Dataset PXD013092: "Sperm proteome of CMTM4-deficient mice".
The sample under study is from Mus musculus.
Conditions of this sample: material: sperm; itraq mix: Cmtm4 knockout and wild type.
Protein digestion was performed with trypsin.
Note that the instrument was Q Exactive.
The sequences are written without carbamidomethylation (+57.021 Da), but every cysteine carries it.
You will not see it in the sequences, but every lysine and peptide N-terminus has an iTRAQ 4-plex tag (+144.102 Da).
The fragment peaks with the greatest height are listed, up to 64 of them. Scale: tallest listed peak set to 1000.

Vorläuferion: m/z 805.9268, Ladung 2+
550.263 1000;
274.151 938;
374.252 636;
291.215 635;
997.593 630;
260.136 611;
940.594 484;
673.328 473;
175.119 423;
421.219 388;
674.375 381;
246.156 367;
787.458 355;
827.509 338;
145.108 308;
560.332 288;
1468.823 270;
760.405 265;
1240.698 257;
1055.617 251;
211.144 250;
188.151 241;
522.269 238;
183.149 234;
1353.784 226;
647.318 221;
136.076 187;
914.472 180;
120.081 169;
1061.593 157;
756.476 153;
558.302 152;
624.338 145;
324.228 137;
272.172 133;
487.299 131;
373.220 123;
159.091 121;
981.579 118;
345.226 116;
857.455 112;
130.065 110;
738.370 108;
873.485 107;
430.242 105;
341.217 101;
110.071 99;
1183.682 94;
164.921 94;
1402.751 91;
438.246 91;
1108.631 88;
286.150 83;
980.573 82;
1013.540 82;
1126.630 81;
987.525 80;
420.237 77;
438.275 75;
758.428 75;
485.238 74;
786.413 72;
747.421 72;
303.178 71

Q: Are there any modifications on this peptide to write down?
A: Yes, this peptide has oxidation on M9.

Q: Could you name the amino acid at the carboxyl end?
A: Residue: lysine (K).

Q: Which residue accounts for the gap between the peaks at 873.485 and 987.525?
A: The gap amounts to 114.040; the matching residue is asparagine (N) at residue mass 114.043.

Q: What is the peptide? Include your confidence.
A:
  EFEPLLNWM[+15.9949]K [99%]

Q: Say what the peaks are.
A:
b3: 550.263
b1: 274.151
y2-64: 374.252
y1: 291.215
y7-64: 997.593
b2: 421.219
y4-64: 674.375
a1: 246.156
y5-64: 787.458
intact tag: 145.108
y3-64: 560.332
b5: 760.405
a3: 522.269
b4: 647.318
F immonium: 120.081
y7: 1061.593
y3: 624.338
PLL internal: 324.228
W immonium: 159.091
y4: 738.370
b6: 873.485
LLN internal: 341.217
y2: 438.246
y8-64: 1126.630
b7: 987.525
y2-18: 420.237

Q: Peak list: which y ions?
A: y1, y2, y3, y4 and y7.